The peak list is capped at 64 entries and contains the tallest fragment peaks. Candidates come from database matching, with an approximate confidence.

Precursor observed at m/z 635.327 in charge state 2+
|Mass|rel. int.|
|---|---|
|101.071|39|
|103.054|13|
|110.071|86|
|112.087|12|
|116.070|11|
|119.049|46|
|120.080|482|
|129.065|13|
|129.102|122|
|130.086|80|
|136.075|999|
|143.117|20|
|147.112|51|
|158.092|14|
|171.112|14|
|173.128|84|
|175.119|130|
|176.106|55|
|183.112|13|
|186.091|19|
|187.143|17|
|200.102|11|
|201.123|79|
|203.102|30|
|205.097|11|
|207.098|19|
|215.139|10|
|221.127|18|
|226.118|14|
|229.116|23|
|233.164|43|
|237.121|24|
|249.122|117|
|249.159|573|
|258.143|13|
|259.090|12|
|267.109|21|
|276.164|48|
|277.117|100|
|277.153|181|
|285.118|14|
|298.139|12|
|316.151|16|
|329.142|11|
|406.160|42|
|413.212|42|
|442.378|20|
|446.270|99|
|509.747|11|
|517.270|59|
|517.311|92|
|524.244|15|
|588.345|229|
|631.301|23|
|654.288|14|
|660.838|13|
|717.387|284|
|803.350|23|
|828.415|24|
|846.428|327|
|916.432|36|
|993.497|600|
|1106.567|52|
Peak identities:
101.07	AG-CO internal
112.09	imm. R-NH3
120.08	imm. F
129.07	AG internal
136.08	imm. Y
143.12	GI-CO internal
158.09	y1-NH3
171.11	GI internal
175.12	y1
187.14	IT-CO internal
200.10	AAG internal
215.14	IT internal
249.12	FE-CO internal
249.16	a2
259.09	EE internal
276.16	y2
277.12	FE internal
277.15	b2
329.14	EAAG internal
406.16	FEE internal
446.27	y4
517.31	y5
588.35	y6
717.39	y7
828.42	y8-H2O
846.43	y8
993.50	y9
Proposed sequence: YLFEEAAGITR
Est. probability: 99%
Lower-ranked matches: n/a
Modifications: none
Intensity explained: 79%
Bond coverage: 8 of 10
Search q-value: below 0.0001
Observed mass: 1268.639 Da
Order not shown by the fragments: Y1-L2, G8-I9

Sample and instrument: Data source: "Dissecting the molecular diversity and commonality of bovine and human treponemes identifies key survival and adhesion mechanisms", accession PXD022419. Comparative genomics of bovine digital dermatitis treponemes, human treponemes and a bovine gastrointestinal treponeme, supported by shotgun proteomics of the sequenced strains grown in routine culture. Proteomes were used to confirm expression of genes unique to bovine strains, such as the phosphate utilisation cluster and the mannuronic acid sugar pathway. Proteins were digested with trypsin. Mass spectrometer: Q Exactive.